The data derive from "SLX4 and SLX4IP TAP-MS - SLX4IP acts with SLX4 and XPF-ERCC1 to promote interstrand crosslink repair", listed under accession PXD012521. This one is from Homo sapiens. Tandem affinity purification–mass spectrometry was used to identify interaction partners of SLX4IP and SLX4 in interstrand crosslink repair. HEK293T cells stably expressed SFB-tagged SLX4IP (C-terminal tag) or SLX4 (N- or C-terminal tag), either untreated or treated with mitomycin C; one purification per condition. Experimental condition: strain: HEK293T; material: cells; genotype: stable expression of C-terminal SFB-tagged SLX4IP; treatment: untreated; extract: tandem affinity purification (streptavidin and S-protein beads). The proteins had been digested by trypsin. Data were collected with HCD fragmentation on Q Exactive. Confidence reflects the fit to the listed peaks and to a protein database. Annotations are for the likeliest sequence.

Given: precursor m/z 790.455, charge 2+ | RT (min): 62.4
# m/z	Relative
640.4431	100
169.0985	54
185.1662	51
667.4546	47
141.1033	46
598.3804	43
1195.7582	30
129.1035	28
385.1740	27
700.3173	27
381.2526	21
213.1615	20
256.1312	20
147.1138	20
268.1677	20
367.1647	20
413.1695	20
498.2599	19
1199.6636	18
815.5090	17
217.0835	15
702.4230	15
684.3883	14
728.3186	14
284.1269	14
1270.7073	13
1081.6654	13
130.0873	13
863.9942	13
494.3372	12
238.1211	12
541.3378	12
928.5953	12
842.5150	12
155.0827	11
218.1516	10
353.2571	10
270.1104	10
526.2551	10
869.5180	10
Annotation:
129.1035: y1-H2O+
130.0873: y1-NH3+
147.1138: y1+
185.1662: a2+
213.1615: b2+
268.1677: int. PGL
270.1104: int. DPG
284.1269: int. PAS[Formyl]
353.2571: a4+
381.2526: b4+
413.1695: int. PAS[Formyl]E
494.3372: int. PGLLL
526.2551: int. PAS[Formyl]EL
640.4431: y6+
684.3883: y13++
842.5150: y8+
1199.6636: y11+
1270.7073: y12+
Candidate peptides:
1) VLPAS[Formyl]ELSDPGLLLK - very low